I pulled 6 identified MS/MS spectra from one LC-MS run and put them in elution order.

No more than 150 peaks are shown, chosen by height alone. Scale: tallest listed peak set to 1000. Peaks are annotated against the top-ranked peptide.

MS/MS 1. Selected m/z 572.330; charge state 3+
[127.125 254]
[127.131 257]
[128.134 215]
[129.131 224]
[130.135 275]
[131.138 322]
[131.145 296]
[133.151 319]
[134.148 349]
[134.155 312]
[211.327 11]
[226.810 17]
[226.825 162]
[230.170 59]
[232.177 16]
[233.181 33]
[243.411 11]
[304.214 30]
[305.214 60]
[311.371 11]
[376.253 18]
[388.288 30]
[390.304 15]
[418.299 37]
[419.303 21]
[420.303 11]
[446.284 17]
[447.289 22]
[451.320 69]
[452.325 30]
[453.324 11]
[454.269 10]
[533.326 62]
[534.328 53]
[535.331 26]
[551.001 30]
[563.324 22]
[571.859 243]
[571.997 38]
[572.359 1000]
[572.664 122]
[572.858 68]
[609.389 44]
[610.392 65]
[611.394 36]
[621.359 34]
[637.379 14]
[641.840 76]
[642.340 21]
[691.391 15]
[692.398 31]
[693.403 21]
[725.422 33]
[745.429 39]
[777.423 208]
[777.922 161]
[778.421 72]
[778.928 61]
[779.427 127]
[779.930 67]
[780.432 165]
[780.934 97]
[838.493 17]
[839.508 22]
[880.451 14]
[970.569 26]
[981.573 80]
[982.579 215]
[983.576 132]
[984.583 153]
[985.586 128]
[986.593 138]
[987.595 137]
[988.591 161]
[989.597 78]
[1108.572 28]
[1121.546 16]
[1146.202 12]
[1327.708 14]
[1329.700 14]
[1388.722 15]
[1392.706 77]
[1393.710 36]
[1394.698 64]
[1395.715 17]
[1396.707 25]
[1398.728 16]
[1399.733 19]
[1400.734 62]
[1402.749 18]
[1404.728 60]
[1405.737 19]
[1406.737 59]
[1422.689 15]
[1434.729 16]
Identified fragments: reporter at 127.125, reporter at 127.131, reporter at 128.134, reporter at 129.131, reporter at 130.135, reporter at 131.138, reporter at 131.145, reporter at 133.151, reporter at 134.148, reporter at 134.155, y2^2+ at 304.214, intact tag at 305.214, b1 at 376.253, b2 at 447.289, y1 at 451.320, y1 isotope at 452.325, y1 2nd isotope at 453.324, b4 at 621.359, b6 at 880.451, b8 at 1108.572
Putative IDs: {"(+304.21)-AASSQMLDRK(+304.21)": "very likely"}

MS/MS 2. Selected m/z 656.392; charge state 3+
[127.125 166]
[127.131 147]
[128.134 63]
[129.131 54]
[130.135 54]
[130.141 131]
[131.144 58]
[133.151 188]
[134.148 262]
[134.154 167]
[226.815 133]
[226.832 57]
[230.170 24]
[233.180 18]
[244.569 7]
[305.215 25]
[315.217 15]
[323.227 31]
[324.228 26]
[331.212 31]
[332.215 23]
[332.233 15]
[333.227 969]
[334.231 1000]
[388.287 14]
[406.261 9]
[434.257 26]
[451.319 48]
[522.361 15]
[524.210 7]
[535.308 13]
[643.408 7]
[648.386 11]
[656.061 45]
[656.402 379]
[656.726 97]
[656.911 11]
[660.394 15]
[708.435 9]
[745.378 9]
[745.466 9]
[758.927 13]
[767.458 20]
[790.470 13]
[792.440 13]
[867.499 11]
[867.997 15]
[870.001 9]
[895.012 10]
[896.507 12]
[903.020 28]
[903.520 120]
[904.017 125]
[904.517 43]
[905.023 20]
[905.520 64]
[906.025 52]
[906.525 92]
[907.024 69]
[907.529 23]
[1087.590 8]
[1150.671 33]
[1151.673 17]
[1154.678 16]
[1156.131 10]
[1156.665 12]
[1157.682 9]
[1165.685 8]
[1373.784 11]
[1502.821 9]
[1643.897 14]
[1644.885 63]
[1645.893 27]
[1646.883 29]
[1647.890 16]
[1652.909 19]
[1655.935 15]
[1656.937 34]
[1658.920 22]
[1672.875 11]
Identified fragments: reporter at 127.125, reporter at 127.131, reporter at 128.134, reporter at 129.131, reporter at 130.135, reporter at 130.141, reporter at 131.144, reporter at 133.151, reporter at 134.148, reporter at 134.154, intact tag at 305.215, a1 at 406.261, b1 at 434.257, y1 at 451.319, b2 at 535.308, b3 at 648.386, y6^2+ at 660.394, b8^2+ at 758.927, y8^2+ at 767.458, b5 at 792.440
Putative IDs: {"(+304.21)-ETLGSYEK(+304.21)K(+304.21)": "very likely"}

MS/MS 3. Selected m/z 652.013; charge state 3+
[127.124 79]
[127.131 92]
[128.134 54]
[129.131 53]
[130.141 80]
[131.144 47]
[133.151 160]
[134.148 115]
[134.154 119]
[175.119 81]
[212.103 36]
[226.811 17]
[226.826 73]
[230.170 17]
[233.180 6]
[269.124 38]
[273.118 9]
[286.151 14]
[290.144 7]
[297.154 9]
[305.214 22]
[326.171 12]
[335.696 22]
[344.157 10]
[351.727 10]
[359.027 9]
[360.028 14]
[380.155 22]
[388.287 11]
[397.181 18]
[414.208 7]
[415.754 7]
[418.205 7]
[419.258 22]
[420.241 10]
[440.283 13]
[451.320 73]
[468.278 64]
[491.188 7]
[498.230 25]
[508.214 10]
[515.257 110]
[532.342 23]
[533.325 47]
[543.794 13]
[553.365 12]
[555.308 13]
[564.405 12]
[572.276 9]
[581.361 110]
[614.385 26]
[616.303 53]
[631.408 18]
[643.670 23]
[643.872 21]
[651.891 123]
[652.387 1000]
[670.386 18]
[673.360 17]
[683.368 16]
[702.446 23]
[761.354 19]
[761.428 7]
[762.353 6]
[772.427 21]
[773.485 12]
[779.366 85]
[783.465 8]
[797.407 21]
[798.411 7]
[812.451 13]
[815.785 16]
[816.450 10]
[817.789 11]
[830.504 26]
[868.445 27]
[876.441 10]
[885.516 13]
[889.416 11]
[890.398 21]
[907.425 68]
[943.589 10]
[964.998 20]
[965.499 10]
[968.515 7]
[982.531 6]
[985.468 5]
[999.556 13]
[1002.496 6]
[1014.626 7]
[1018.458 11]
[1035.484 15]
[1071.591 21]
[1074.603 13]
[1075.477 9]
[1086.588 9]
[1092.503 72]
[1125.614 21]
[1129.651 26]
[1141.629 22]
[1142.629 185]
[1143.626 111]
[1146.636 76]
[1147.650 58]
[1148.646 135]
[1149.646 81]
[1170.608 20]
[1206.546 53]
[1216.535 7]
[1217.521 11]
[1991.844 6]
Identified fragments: reporter at 127.124, reporter at 127.131, reporter at 128.134, reporter at 129.131, reporter at 130.141, reporter at 131.144, reporter at 133.151, reporter at 134.148, reporter at 134.154, intact tag at 305.214, a1 at 440.283, y1 at 451.320, b1 at 468.278, y6^2+ at 543.794, b2 at 555.308, y2 at 614.385, b3 at 683.368, y3 at 761.428, b4 at 797.407, b4 isotope at 798.411, y4-CH4SO at 812.451, b5 at 868.445, y4 at 876.441, y6 at 1086.588
Putative IDs: {"(+304.21)-YSQNAPLDM(+15.99)YK(+304.21)": "very likely"}
Probable second peptide in the scan: (+304.21)-NIVAAGLADR, charge 2, m/z 652.39; its peaks: y1 at 175.119, y2 at 290.144, b2 at 532.342, b3 at 631.408, y7 at 673.360, b4 at 702.446, y8 at 772.427, b5 at 773.485, b6 at 830.504, y9 at 885.516, b7 at 943.589, b8 at 1014.626, b9 at 1129.651

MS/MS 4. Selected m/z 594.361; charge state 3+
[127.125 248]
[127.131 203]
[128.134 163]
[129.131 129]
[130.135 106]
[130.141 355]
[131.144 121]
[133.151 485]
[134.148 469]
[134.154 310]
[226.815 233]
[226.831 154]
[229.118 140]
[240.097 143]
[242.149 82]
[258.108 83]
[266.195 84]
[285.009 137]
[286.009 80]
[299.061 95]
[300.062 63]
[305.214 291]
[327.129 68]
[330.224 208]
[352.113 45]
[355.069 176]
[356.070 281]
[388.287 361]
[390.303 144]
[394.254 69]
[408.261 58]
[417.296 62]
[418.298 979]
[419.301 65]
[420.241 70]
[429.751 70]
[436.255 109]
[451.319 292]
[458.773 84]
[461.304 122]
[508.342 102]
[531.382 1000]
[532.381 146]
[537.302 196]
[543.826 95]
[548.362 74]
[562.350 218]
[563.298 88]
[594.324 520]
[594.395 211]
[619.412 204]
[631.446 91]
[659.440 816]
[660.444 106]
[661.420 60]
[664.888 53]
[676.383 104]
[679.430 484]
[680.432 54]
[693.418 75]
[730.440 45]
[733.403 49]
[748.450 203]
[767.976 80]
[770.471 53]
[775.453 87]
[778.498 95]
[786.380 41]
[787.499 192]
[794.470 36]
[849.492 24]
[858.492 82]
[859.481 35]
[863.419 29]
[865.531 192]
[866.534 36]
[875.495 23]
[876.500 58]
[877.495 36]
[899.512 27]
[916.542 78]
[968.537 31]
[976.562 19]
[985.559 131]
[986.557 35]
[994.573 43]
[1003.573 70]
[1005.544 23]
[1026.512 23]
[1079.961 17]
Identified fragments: reporter at 127.125, reporter at 127.131, reporter at 128.134, reporter at 129.131, reporter at 130.135, reporter at 130.141, reporter at 131.144, reporter at 133.151, reporter at 134.148, reporter at 134.154, y2-H2O at 229.118, internal QE-H2O at 240.097, internal LQ at 242.149, internal QE at 258.108, intact tag at 305.214, a1 at 390.303, b1 at 418.298, b1 isotope at 419.301, b2 at 531.382, internal VK(+304.21) at 532.381, internal K(+304.21)E at 562.350, internal SVK(+304.21) at 619.412, a3 at 631.446, b3 at 659.440, b3 isotope at 660.444, y3-H2O at 661.420, y3 at 679.430, y3 isotope at 680.432, internal ESVK(+304.21) at 748.450, b8^2+ at 767.976, b4-NH3 at 770.471, y4 at 778.498, b4 at 787.499, y5 at 865.531, y5 isotope at 866.534, b5-NH3 at 899.512, b5 at 916.542, y6-H2O at 976.562, b6-H2O at 985.559, b6-H2O isotope at 986.557, y6 at 994.573, b6 at 1003.573
Putative IDs: {"(+304.21)-ILQQESVK(+304.21)EV": "near certain"}

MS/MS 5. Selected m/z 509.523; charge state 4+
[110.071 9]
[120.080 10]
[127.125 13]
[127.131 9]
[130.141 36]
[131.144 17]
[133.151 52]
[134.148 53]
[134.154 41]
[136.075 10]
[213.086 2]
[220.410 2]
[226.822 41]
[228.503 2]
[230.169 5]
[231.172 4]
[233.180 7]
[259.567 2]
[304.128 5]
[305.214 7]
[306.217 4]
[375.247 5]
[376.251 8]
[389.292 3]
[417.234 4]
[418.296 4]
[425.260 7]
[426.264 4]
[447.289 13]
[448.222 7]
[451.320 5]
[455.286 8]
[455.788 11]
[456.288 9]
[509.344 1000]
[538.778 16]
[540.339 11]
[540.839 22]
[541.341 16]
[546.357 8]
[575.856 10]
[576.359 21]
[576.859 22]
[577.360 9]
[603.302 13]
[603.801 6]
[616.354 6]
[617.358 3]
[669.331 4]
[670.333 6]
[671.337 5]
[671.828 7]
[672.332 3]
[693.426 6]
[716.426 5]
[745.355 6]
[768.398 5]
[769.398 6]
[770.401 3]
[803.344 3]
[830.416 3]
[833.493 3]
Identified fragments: H immonium at 110.071, F immonium at 120.080, reporter at 127.125, reporter at 127.131, reporter at 130.141, reporter at 131.144, reporter at 133.151, reporter at 134.148, reporter at 134.154, intact tag at 305.214, b1 at 376.251, b2 at 447.289, y11^3+ at 448.222, y9^2+ at 538.778, b3 at 546.357, y10^2+ at 603.302, y10^2+ isotope at 603.801, y11^2+ at 671.828, y11^2+ isotope at 672.332, b4 at 693.426, y14^2+ at 830.416
Putative IDs: {"(+304.21)-AAVFHEGMSIIERDR": "very likely"}

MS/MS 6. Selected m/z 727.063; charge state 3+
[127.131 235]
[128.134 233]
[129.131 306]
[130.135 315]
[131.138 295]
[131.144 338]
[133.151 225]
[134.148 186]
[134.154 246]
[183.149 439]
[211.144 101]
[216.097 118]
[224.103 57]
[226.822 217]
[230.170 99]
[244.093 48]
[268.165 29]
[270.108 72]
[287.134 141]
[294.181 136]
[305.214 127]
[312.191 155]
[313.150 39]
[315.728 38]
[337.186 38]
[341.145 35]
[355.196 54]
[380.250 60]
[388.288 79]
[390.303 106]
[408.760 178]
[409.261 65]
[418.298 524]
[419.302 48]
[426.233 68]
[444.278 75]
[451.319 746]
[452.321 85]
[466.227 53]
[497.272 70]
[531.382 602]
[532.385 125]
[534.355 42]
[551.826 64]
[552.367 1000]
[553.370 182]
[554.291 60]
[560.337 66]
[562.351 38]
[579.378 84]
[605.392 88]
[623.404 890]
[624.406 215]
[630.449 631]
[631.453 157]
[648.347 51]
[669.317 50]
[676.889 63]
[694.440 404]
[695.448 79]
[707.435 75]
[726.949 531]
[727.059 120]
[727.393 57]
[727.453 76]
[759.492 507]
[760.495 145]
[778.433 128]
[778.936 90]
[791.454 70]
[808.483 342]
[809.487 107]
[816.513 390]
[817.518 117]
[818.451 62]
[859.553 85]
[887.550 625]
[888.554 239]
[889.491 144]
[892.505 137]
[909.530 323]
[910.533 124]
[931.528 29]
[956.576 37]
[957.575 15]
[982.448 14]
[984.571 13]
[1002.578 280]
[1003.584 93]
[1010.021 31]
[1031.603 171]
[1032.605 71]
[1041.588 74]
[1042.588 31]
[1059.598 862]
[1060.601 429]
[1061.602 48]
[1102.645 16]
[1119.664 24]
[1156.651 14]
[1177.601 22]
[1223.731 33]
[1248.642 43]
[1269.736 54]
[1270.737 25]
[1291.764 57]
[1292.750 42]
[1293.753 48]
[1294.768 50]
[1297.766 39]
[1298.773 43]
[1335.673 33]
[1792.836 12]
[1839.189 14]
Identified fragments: reporter at 127.131, reporter at 128.134, reporter at 129.131, reporter at 130.135, reporter at 131.138, reporter at 131.144, reporter at 133.151, reporter at 134.148, reporter at 134.154, intact tag at 305.214, y1 at 451.319, y1 isotope at 452.321, y2-NH3 at 562.351, y2 at 579.378, y3 at 707.435, precursor^3+ at 727.059, precursor^3+ isotope at 727.393, b5 at 818.451, b6 at 889.491, y5 at 931.528, b7-H2O at 984.571, b7 at 1002.578, b7 isotope at 1003.584, y7 at 1177.601, b9 at 1248.642, b10 at 1335.673
Putative IDs: {"(+304.21)-EELAAALMDSHQQK(+304.21)": "very likely"}

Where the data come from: The enzyme used for digestion was trypsin. Acquisition was done on Orbitrap Fusion Lumos.